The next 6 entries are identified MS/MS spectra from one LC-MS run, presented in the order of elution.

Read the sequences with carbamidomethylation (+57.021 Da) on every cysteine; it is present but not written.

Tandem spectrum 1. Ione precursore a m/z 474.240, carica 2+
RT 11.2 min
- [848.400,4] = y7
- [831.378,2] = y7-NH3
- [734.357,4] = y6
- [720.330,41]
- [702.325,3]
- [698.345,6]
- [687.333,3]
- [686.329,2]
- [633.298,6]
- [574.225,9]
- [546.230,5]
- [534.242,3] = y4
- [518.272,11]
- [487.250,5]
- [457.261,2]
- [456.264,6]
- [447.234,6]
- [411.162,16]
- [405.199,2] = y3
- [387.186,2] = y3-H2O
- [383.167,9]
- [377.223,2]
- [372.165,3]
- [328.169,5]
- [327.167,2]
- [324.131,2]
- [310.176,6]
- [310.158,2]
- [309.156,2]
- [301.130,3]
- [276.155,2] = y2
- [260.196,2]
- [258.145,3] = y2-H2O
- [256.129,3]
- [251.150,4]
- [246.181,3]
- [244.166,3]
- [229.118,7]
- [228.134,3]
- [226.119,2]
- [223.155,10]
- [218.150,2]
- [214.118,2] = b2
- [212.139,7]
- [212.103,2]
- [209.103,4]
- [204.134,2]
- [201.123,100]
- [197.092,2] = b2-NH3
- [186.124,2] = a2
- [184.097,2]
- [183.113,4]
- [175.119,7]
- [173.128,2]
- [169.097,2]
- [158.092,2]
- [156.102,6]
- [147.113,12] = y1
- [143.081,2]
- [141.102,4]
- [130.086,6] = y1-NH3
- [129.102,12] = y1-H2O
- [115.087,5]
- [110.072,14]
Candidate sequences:
#1 VNSLEEEK (90%)
Chemical formula: C39H66N10O17
Bonds covered: 6 of 7
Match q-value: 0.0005
Likely interfering peptide: DISDAHYK (2+, m/z 474.72): b2 229.118, y2 310.176, y3 447.234, y4 518.272, y5 633.298, y6 720.330

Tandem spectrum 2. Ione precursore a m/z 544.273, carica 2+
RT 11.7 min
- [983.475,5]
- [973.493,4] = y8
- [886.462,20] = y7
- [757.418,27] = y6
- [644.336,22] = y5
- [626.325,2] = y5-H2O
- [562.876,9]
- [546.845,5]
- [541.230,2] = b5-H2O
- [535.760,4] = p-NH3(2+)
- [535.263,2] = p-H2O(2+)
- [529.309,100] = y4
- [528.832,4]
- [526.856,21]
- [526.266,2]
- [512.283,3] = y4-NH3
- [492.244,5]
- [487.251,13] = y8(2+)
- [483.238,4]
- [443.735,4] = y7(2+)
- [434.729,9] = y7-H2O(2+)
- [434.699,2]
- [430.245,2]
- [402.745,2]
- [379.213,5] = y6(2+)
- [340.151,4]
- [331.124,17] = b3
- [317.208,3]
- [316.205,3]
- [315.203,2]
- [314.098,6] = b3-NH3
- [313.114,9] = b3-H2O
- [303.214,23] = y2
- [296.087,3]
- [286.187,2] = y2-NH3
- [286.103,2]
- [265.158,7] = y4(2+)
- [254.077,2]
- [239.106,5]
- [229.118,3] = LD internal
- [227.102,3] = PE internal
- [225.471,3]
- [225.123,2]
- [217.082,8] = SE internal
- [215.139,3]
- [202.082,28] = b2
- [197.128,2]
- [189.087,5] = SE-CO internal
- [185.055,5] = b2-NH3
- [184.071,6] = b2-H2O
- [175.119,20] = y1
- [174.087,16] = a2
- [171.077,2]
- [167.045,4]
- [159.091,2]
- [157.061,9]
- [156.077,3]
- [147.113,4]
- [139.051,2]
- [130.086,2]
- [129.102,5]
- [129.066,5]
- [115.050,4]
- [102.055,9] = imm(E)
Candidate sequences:
#1 NSELDPEKR (99%)
Chemical formula: C44H74N14O18
Bonds covered: 7 of 8
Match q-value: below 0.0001

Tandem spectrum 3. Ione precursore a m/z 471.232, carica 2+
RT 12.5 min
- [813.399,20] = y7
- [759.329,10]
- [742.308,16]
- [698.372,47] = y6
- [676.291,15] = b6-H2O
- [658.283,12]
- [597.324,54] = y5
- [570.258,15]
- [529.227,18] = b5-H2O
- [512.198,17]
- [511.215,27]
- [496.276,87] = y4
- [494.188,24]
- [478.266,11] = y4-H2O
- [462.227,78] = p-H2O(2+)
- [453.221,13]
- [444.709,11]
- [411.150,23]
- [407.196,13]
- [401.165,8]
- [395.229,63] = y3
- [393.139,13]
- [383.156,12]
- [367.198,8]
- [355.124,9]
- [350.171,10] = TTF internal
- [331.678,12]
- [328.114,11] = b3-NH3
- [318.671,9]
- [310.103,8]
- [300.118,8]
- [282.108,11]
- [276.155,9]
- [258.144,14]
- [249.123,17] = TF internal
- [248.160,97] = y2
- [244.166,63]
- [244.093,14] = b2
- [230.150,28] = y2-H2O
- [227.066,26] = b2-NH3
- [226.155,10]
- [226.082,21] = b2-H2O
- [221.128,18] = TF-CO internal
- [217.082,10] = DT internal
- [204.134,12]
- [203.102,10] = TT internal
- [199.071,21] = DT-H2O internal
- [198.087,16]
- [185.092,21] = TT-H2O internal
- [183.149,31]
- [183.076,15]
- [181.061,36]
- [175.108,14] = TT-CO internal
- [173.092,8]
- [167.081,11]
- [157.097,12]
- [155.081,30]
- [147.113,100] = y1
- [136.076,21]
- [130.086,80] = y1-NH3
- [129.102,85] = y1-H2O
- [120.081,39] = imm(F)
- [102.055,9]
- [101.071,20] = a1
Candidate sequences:
#1 QDTTTFTK (99%)
Chemical formula: C40H64N10O16
Bonds covered: 7 of 7
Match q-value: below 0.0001

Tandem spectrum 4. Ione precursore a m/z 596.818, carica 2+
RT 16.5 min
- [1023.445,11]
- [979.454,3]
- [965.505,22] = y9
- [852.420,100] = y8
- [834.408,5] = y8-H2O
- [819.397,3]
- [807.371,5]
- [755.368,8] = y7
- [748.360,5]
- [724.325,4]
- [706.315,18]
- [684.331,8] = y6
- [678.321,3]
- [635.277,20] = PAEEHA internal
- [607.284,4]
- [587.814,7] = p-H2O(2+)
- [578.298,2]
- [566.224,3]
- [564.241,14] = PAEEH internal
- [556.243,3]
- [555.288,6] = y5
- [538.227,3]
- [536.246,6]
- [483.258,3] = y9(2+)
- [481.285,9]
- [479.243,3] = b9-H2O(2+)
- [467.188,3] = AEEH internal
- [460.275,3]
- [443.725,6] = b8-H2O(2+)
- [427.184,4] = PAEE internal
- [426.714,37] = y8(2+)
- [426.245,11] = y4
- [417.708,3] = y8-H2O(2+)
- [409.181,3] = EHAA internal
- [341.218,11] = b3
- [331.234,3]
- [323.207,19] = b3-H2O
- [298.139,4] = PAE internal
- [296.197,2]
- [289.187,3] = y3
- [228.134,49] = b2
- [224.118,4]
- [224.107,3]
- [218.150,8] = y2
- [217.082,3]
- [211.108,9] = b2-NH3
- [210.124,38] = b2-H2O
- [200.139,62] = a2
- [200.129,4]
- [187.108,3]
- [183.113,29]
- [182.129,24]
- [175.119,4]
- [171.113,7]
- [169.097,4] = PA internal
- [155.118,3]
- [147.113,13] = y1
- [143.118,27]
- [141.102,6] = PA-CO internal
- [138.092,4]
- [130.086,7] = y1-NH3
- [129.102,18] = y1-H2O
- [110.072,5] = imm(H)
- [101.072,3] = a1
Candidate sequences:
#1 QVIPAEEHAAK (99%)
Chemical formula: C52H85N15O17
Bonds covered: 9 of 10
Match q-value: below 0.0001

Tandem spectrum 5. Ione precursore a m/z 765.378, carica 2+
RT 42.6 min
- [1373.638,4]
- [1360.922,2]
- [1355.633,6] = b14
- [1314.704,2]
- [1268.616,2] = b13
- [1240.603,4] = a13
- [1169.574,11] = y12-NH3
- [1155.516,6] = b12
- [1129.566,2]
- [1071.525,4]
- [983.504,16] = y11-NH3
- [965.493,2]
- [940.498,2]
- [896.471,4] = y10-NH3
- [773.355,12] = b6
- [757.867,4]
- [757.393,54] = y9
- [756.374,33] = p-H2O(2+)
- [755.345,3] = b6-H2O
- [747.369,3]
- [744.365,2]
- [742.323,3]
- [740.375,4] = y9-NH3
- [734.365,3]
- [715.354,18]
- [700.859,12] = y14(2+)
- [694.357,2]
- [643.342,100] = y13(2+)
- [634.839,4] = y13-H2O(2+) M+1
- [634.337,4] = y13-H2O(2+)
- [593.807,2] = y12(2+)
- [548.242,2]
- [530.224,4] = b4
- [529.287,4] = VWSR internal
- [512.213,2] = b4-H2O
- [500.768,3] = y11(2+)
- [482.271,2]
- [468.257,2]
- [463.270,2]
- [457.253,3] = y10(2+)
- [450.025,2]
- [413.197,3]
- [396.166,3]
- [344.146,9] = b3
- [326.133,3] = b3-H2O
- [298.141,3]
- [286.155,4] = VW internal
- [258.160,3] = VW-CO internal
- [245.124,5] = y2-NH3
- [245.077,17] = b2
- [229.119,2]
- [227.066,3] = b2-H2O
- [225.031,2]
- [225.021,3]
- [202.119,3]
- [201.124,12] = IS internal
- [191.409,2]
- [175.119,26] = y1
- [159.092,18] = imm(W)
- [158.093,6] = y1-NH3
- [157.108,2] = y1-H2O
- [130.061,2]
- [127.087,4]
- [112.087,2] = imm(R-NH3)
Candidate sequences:
#1 EDVWSRPGGGGGISR (99%)
Chemical formula: C64H100N22O22
Bonds covered: 9 of 14
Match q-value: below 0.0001

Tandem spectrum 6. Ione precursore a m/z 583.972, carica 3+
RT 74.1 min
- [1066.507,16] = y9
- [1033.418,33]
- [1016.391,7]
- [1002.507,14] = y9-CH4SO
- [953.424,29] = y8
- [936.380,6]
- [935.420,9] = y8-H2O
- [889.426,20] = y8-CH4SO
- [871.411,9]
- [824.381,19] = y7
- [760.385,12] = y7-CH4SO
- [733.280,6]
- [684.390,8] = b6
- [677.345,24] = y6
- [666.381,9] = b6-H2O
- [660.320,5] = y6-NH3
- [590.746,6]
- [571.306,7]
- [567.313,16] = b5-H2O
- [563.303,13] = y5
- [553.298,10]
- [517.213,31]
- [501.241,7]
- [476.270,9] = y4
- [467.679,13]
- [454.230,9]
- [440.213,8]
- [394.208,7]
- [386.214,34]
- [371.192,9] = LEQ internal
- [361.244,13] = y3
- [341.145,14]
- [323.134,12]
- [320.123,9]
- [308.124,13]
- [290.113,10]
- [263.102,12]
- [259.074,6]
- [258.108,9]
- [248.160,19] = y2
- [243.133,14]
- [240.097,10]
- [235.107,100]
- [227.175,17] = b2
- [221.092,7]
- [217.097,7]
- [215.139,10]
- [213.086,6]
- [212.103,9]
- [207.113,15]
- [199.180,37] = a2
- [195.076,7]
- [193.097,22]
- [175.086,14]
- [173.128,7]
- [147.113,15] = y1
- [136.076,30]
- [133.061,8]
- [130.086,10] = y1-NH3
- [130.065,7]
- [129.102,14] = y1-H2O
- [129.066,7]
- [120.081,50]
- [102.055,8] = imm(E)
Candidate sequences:
#1 ILEQTVIEM(ox)NSDLTK (99%)
Chemical formula: C74H128N18O28S
Bonds covered: 10 of 14
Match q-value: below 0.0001

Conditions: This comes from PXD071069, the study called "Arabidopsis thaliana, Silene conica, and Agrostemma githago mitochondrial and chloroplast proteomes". The sample: organism: Arabidopsis thaliana; strain: Col-0; material: purified chloroplasts from rosette leaves; time: about 9 weeks after sowing; medium: potting mix, short day (10 h light); extract: PreOmics iST lysis, S-trap tryptic digest. The protease here was trypsin. Tandem mass spectra were obtained on Q Exactive HF by means of HCD fragmentation.